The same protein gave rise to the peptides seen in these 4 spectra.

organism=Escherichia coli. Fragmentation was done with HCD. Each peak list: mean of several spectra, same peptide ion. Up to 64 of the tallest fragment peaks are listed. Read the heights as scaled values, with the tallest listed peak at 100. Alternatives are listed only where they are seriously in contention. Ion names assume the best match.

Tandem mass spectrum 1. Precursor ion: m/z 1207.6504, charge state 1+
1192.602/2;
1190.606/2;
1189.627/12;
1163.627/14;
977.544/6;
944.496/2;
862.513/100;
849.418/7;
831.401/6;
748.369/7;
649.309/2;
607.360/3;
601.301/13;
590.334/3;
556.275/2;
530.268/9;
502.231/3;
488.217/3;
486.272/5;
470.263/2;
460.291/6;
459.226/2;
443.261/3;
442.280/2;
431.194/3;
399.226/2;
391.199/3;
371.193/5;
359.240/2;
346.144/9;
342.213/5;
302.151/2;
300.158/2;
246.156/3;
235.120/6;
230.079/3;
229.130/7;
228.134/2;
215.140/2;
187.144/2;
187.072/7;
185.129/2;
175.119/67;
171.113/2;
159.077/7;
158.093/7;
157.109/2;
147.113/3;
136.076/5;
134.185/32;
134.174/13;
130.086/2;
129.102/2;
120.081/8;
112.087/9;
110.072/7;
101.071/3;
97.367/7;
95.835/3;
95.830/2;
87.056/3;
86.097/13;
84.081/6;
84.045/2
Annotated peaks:
Imm-L/I 86.10
Imm-R-NH3 112.09
Imm-F 120.08
y_1-H2O 157.11
y_1 175.12
LA internal 185.13
TL-CO internal 187.14
TL internal 215.14
y_2 246.16
DLA internal 300.16
b_3 346.14
y_3 359.24
DLAA internal 371.19
AAFT internal 391.20
MDLA internal 431.19
y_4-H2O 442.28
b_4 459.23
y_4 460.29
b_5 530.27
y_5-NH3 590.33
b_6 601.30
y_5 607.36
b_7 748.37
b_8-H2O 831.40
b_8 849.42
y_8 862.51
b_9-H2O 944.50
y_9 977.54
Candidate peptides:
  VMDLAAFTLAR (99%)

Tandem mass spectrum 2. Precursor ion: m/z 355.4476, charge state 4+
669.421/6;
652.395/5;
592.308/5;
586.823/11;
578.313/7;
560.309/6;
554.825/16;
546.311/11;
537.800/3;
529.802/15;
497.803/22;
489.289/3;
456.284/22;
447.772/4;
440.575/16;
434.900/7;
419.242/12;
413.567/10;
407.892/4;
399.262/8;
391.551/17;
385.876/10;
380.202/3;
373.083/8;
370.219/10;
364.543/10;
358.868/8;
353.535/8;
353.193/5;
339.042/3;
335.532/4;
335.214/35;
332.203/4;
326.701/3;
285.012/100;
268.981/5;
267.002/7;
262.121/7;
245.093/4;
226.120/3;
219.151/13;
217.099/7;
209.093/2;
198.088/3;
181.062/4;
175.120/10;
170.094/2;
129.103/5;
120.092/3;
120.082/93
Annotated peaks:
Imm-F 120.08
y_1 175.12
a_2 219.15
PGA internal 226.12
FN internal 262.12
y_6-NH3²⁺ 326.70
y_6²⁺ 335.21
y_9³⁺ 353.54
y_10³⁺ 391.55
y_7²⁺ 399.26
y_11³⁺ 440.58
y_8-NH3²⁺ 447.77
y_8²⁺ 456.28
y_9-CH4SO²⁺ 497.80
y_9²⁺ 529.80
y_10-CH4SO²⁺ 554.83
y_10-NH3²⁺ 578.31
y_10²⁺ 586.82
y_6-NH3 652.40
y_6 669.42
Candidate peptides:
  VFNM[Oxidation]NKPGALRR (99%)

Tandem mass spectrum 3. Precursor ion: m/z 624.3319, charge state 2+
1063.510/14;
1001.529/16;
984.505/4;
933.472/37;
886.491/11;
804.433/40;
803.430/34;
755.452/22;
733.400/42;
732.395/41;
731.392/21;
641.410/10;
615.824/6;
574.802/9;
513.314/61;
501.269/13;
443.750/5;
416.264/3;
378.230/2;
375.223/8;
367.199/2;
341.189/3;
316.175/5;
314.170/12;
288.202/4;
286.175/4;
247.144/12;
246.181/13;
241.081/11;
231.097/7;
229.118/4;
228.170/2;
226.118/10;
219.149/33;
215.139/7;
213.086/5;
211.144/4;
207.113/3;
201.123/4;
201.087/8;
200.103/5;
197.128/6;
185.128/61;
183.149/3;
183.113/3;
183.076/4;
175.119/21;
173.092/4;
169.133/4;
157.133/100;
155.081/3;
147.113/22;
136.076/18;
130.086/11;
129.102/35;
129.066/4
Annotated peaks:
y_1 175.12
a_2 219.15
PGA internal 226.12
b_2 247.14
y_2 288.20
y_7²⁺ 378.23
y_4 416.26
y_8²⁺ 443.75
y_9²⁺ 501.27
y_5 513.31
y_10²⁺ 574.80
parent-NH3²⁺ 615.82
y_6 641.41
y_7 755.45
y_8 886.49
Candidate peptides:
  VFN[Deamidated]MNKPGALR (99%)

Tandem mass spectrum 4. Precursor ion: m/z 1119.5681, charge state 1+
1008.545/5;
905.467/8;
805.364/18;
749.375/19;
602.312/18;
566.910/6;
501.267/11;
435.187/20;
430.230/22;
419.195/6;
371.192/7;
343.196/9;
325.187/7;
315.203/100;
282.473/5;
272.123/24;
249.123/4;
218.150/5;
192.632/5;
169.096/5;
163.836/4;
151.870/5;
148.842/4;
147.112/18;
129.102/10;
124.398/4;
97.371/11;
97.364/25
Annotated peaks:
y_1-H2O 129.10
y_1 147.11
PA internal 169.10
y_2 218.15
FT internal 249.12
b_3 272.12
y_3 315.20
a_4 343.20
b_4 371.19
DGVF internal 419.20
y_4 430.23
FTAD internal 435.19
y_5 501.27
y_6 602.31
y_7 749.38
b_8 805.36
y_9 905.47
Candidate peptides:
  VDGVFTADPAK (99%)

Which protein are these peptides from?
Uridylate kinase (pyrH, P0A7E9).

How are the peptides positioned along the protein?
VDGVFTADPAK (167-177), VMDLAAFTLAR (199-209), VFNMNKPGALR (217-227), VFNMNKPGALRR (217-228).

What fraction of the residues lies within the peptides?
Coverage: 34 of 241 residues, 14%.